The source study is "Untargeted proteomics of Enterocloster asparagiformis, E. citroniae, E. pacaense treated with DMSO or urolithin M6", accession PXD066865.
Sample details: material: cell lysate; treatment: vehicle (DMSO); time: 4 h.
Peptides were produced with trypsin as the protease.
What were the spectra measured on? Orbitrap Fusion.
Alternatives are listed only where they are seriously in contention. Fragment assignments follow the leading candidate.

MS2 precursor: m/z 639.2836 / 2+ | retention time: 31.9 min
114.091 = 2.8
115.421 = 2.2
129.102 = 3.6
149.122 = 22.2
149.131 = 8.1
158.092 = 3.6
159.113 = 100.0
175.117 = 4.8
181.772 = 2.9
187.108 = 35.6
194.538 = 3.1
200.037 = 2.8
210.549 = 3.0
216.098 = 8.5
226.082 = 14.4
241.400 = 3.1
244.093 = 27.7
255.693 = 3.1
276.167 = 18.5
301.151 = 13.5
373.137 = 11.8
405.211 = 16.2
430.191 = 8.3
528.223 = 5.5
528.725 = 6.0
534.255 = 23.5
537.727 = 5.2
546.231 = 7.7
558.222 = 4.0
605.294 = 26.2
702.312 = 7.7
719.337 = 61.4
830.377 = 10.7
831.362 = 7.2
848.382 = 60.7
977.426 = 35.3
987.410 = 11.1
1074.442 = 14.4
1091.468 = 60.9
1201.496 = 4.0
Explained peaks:
a2	159.113
y6	719.337
y9	1091.468
y7	848.382
b2	187.108
y8	977.426
internal-NE	244.093
y5	605.294
y4	534.255
y2	276.167
y3	405.211
y9-NH3	1074.442
internal-NE-H2O	226.082
b3	301.151
internal-NEE	373.137
y7-H2O	830.377
internal-NE-CO	216.098
b4	430.191
y6-NH3	702.312
y9 2+	546.231
y7-NH3	831.362
y9-NH3 2+	537.727
y1	175.117
y1-NH3	158.092
Best match: SVNEENAEETR, secure
Modified residues: none
Elemental formula: C49H80N16O24
Calculated monoisotopic mass: 1276.5531 Da
Bonds covered: 9 of 10
Residues the ladder does not order: S1-V2